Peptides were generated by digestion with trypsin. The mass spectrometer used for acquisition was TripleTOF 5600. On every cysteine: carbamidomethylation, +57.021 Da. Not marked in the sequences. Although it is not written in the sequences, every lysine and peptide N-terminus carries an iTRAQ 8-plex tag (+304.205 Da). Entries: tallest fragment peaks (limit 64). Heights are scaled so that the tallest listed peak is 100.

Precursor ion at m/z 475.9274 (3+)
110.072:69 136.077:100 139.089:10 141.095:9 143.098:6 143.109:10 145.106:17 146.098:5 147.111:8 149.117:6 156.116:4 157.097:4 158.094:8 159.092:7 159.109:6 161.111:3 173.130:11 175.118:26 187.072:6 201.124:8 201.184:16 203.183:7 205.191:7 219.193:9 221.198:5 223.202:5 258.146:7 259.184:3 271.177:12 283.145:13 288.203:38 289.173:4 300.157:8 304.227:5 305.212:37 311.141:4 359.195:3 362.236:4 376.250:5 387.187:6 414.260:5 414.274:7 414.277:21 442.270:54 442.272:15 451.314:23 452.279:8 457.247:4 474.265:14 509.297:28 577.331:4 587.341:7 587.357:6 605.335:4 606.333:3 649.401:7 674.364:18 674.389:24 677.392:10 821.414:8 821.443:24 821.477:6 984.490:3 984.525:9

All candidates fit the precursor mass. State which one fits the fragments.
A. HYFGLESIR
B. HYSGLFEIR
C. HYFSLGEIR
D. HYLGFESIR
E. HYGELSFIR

C
b and y ion matches: 7 for A, 7 for B, 9 for C, 6 for D and 6 for E.

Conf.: 99%
Peak assignments:
110.072: H immonium
136.077: Y immonium
158.094: y(1)-NH3
173.130: int SL-CO
175.118: y(1)
187.072: int GE
201.124: int SL
258.146: int SLG
271.177: y(2)-NH3
283.145: int YF-CO
288.203: y(2)
300.157: int LGE
305.212: intact tag
311.141: int YF
387.187: int SLGE
414.277: a(1)
442.272: b(1)
457.247: y(4)-NH3
474.265: y(4)
577.331: a(2)
587.357: y(5)
605.335: b(2)
606.333: b(2) isotope
674.389: y(6)
821.414: b(4)-H2O
821.443: y(7)
984.525: y(8)